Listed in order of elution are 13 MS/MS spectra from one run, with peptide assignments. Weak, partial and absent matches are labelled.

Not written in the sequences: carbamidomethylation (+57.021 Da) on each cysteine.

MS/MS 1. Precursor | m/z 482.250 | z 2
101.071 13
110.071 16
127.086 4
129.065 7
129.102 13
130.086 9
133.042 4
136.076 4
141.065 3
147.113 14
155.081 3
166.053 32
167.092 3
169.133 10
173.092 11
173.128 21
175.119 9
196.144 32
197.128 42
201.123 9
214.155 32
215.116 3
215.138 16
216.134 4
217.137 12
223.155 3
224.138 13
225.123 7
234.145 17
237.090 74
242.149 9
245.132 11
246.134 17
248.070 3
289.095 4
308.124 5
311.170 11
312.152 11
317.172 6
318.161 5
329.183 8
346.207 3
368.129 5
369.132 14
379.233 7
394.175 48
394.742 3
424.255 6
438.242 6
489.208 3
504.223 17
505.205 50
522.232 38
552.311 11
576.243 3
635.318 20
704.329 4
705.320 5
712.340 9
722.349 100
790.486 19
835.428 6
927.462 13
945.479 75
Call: QLSLQCSK (prob. 0.99)
PTMs: only the fixed ones | Chemical formula: C39H70N12O14S | Cleavages seen: 7 of 7
Peaks accounted for: 147.113 is y1, 234.145 is y2, 394.175 is y3, 522.232 is y4, 635.318 is y5, 318.161 is y5 2+, 722.349 is y6, 835.428 is y7, 242.149 is b2, 329.183 is b3, 129.102 is y1-H2O, 130.086 is y1-NH3, 216.134 is y2-H2O, 504.223 is y4-H2O, 505.205 is y4-NH3, 705.320 is y6-NH3, 224.138 is b2-H2O, 225.123 is b2-NH3, 311.170 is b3-H2O, 312.152 is b3-NH3, 424.255 is b4-H2O, 552.311 is b5-H2O, 712.340 is b6-H2O, 101.071 is a1, 214.155 is a2, 173.128 is int(LS-CO), 201.123 is int(LS), 248.070 is int(CS), 289.095 is int(QC), 489.208 is int(SLQC), 133.042 is imm. C(cam)

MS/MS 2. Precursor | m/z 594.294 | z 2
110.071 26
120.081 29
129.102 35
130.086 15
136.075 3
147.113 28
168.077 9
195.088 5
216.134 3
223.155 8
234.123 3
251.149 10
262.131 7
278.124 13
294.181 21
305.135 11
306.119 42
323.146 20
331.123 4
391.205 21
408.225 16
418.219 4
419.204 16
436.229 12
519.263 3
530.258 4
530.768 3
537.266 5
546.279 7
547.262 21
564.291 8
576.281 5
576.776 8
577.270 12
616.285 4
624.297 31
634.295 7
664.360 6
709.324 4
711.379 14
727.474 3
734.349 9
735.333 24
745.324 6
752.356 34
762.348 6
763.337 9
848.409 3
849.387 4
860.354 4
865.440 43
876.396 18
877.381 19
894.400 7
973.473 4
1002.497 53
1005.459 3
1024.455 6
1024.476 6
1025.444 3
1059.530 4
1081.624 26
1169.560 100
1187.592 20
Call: unassigned

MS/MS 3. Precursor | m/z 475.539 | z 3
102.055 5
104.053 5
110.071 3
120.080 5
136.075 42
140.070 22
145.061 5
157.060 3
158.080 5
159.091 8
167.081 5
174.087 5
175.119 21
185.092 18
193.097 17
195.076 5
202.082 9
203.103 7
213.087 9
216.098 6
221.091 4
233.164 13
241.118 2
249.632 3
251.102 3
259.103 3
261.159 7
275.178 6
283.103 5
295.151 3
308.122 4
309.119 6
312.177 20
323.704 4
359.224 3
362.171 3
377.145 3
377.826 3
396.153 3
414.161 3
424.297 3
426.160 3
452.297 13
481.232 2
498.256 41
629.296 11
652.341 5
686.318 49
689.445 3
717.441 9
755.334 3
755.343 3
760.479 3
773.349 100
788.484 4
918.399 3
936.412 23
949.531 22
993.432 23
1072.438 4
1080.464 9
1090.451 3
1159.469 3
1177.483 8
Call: ETNSGYSGMWHR (prob. 0.99)
PTMs: none | Chemical formula: C60H85N19O20S | Cleavages seen: 9 of 11
Peaks accounted for: 175.119 is y1, 312.177 is y2, 498.256 is y3, 249.632 is y3 2+, 629.296 is y4, 686.318 is y5, 773.349 is y6, 936.412 is y7, 993.432 is y8, 1080.464 is y9, 295.151 is y2-NH3, 481.232 is y3-NH3, 241.118 is y3-NH3 2+, 755.343 is y6-H2O, 918.399 is y7-H2O, 1177.483 is y10-NH3, 213.087 is b2-H2O, 414.161 is b4-H2O, 102.055 is a1, 203.103 is a2, 145.061 is int(SG), 174.087 is int(NS-CO), 193.097 is int(GY-CO), 202.082 is int(NS), 216.098 is int(TN), 221.091 is int(GY), 251.102 is int(YS), 259.103 is int(NSG), 308.122 is int(SGY), 104.053 is imm. M, 110.071 is imm. H, 136.075 is imm. Y, 159.091 is imm. W

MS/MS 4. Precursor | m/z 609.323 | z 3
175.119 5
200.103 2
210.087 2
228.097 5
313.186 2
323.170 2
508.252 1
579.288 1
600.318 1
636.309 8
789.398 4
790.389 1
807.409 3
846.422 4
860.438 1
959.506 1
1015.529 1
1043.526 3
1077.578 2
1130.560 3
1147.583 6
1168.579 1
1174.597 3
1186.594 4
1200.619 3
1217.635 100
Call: no peptide assigned

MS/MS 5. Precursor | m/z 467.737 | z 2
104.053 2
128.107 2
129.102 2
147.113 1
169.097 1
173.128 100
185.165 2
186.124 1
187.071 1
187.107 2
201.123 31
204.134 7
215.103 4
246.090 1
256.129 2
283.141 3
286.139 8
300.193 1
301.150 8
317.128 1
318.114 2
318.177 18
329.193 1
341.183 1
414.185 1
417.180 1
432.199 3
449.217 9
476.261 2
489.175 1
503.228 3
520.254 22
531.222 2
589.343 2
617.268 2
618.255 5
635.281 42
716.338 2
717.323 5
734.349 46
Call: LSVDCVNK (prob. 0.65)
Peaks accounted for: 147.113 is y1, 520.254 is y4, 635.281 is y5, 734.349 is y6, 201.123 is b2, 300.193 is b3, 129.102 is y1-H2O, 503.228 is y4-NH3, 617.268 is y5-H2O, 618.255 is y5-NH3, 716.338 is y6-H2O, 717.323 is y6-NH3, 173.128 is a2, 169.097 is int(SV-H2O), 187.107 is int(SV), 215.103 is int(VD), 489.175 is int(DCVN)

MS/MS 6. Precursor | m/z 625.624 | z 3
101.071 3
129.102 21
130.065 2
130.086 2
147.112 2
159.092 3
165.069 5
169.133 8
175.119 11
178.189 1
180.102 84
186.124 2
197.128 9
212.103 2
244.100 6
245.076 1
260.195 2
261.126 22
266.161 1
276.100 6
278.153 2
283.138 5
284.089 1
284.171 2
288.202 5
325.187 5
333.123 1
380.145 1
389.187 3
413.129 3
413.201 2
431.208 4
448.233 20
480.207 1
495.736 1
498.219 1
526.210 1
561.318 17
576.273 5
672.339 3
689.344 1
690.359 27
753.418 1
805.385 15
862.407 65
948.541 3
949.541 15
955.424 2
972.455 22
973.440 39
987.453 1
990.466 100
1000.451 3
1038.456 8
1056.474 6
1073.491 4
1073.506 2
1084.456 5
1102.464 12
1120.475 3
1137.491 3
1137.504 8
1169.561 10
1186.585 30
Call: unknown

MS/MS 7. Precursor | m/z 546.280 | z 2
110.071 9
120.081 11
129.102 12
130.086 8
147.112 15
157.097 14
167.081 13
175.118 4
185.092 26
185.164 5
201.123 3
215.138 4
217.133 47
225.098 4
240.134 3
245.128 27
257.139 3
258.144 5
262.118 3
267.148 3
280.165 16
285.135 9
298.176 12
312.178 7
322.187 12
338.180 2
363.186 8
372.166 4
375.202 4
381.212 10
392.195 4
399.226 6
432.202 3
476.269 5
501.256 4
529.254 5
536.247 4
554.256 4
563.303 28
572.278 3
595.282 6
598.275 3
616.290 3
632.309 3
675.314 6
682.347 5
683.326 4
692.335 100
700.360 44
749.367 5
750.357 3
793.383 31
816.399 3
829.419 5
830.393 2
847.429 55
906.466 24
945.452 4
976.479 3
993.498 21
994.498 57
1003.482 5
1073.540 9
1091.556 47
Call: none found

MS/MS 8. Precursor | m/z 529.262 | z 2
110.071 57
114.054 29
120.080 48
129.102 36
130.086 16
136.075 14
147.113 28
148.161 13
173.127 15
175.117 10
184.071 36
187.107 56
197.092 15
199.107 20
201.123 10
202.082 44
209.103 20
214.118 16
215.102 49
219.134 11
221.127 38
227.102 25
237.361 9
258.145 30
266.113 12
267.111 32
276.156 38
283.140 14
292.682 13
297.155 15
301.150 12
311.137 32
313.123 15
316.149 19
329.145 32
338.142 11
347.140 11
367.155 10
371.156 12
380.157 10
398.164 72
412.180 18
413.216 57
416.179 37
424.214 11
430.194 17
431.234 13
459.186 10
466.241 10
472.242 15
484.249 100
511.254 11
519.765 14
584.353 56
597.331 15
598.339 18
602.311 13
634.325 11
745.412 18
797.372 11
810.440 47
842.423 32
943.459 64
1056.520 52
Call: no confident match

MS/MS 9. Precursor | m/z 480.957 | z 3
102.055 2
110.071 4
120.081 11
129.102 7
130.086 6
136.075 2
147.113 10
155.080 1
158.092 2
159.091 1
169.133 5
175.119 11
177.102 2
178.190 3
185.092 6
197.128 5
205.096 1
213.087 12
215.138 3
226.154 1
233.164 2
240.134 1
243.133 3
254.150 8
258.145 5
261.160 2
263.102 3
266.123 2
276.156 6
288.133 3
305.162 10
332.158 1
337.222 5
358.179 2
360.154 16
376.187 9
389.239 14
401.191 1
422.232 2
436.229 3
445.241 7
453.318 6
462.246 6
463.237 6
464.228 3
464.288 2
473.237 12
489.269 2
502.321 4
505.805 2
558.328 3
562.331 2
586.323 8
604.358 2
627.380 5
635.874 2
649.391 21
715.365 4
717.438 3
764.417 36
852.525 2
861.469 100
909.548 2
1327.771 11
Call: IGFLTGPKPLIER (prob. 0.40) / IGFITGPKPLIER (prob. 0.40)
Peaks accounted for (first sequence): 175.119 is y1, 627.380 is y5, 852.525 is y7, 909.548 is y8, 505.805 is y9 2+, 635.874 is y11 2+, 1327.771 is y12, 158.092 is y1-NH3, 102.055 is imm. E, 120.081 is imm. F

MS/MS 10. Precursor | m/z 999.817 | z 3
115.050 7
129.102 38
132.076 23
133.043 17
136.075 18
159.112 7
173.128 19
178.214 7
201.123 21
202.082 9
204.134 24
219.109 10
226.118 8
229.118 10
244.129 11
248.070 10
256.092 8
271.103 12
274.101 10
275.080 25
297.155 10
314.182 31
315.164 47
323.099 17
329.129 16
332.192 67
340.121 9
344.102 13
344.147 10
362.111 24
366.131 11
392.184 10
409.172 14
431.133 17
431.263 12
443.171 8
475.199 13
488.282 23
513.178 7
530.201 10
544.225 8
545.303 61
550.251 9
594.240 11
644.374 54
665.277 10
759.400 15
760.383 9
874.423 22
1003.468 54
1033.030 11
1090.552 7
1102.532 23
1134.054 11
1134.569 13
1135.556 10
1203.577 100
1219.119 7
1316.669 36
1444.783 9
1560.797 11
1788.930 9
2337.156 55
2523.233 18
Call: none found

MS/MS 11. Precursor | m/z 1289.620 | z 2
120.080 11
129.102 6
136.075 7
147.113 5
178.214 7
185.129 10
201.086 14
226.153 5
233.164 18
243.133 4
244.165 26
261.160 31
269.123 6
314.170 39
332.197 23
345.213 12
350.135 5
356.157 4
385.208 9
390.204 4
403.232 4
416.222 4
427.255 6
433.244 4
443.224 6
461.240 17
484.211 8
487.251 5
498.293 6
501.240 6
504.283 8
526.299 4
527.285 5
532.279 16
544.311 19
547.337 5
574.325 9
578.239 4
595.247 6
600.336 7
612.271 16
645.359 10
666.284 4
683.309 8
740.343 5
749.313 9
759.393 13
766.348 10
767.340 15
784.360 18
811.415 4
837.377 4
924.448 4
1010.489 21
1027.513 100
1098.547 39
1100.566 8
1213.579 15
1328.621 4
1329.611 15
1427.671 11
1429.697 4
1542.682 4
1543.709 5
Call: FLAELAYDLDVDDAPGNSQQATPK (prob. 0.99)
PTMs: none | Chemical formula: C113H172N28O41 | Cleavages seen: 16 of 23
Peaks accounted for: 147.113 is y1, 244.165 is y2, 345.213 is y3, 544.311 is y5, 759.393 is y7, 1027.513 is y10, 1098.547 is y11, 1213.579 is y12, 1328.621 is y13, 1427.671 is y14, 1542.682 is y15, 261.160 is b2, 332.197 is b3, 461.240 is b4, 574.325 is b5, 645.359 is b6, 129.102 is y1-H2O, 226.153 is y2-H2O, 526.299 is y5-H2O, 527.285 is y5-NH3, 1010.489 is y10-NH3, 443.224 is b4-H2O, 233.164 is a2, 433.244 is a4, 185.129 is int(LA), 201.086 is int(AE), 243.133 is int(EL), 269.123 is int(PGN), 314.170 is int(LAE), 350.135 is int(AYD), 356.157 is int(PGNS), 385.208 is int(AELA), 427.255 is int(LAEL), 484.211 is int(PGNSQ), 612.271 is int(PGNSQQ), 120.080 is imm. F, 136.075 is imm. Y

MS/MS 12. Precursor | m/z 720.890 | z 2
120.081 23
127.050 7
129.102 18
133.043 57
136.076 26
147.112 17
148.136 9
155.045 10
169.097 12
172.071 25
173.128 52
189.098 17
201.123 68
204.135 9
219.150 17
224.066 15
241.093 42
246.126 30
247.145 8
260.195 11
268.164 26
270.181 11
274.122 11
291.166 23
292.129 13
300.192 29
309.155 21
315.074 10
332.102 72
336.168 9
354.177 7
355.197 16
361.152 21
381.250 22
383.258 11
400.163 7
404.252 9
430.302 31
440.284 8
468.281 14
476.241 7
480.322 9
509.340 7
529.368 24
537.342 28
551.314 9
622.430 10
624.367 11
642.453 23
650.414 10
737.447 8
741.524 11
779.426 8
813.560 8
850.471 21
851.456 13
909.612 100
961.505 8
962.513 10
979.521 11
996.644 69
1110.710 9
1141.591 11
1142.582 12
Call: no confident match

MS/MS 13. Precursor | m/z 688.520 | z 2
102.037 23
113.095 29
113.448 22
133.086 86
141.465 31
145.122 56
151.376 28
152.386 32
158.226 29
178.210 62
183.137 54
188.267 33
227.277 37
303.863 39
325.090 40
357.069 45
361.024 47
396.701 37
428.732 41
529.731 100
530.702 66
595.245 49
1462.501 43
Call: no confident match

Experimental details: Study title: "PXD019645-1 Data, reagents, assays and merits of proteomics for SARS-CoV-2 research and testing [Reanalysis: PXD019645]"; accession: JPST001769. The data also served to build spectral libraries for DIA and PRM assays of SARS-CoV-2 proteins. Proteolysis: trypsin. Acquisition instrument: Orbitrap Fusion Lumos.